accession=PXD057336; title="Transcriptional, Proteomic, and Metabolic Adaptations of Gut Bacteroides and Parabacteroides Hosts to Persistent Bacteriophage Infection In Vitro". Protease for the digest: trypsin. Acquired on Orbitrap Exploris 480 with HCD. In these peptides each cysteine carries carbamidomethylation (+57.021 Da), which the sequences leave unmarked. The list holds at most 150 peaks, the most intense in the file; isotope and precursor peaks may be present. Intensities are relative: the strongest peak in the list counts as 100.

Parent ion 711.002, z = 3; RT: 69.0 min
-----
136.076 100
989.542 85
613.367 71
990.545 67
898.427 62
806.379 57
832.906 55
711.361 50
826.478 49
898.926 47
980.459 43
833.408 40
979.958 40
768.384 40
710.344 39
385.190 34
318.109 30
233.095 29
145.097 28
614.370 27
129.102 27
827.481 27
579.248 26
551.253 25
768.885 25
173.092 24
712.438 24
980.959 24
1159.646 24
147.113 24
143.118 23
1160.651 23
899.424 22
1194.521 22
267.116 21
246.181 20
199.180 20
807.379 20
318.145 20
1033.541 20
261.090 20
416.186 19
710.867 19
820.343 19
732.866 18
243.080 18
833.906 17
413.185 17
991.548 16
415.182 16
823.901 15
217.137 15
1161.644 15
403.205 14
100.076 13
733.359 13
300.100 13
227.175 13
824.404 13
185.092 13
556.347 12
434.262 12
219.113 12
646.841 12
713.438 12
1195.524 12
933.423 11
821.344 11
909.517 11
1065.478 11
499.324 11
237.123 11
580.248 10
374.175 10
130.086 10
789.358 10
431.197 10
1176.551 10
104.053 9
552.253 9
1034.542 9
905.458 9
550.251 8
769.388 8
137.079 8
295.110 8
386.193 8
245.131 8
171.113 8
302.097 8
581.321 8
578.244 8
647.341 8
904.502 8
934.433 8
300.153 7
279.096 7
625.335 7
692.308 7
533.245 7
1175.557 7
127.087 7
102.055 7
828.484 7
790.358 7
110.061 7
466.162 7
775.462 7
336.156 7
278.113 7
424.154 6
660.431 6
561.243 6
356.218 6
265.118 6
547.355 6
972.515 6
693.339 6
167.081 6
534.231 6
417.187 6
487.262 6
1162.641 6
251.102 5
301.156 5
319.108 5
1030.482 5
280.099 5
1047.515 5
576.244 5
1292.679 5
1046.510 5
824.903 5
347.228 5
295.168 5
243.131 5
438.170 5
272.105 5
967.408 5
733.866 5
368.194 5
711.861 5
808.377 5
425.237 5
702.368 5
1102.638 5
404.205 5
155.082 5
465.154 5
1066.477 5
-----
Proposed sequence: ATYMEAGDMKEEDIISTVK (confidence 99%)
PTMs: none; Elemental formula: C90H147N21O34S2; Theoretical neutral mass: 2129.9861 Da; Bonds covered: 16 of 18; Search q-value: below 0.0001; Order not shown by the fragments: G7-D8
Ions assigned:
147.11	y1
246.18	y2
347.23	y3
434.26	y4
660.43	y6
775.46	y7
904.50	y8
1033.54	y9
581.32	y10^2+
1292.68	y11
646.84	y11^2+
732.87	y13^2+
768.38	y14^2+
832.91	y15^2+
898.43	y16^2+
979.96	y17^2+
1030.48	y18^2+
173.09	b2
336.16	b3
129.10	y1-18
130.09	y1-17
823.90	y15-18^2+
155.08	b2-18
318.15	b3-18
145.10	a2
424.15	internal YME
102.06	imm. E
104.05	imm. M
136.08	imm. Y
137.08	imm. Y isotope
647.34	y11^2+ isotope
768.89	y14^2+ isotope
769.39	y14^2+ 2nd isotope
824.40	y15-18^2+ isotope
824.90	y15-18^2+ 2nd isotope
833.41	y15^2+ isotope
833.91	y15^2+ 2nd isotope
898.93	y16^2+ isotope
899.42	y16^2+ 2nd isotope
980.46	y17^2+ isotope
980.96	y17^2+ 2nd isotope
1034.54	y9 isotope
Probably mixed in: EMGIYNVGGPGVVK/2 at m/z 710.37, with b2 261.09, b3 318.11, b4 431.20, y5 499.32, y6 556.35, y7 613.37, y8 712.44, y9 826.48, y10 989.54, y12 1159.65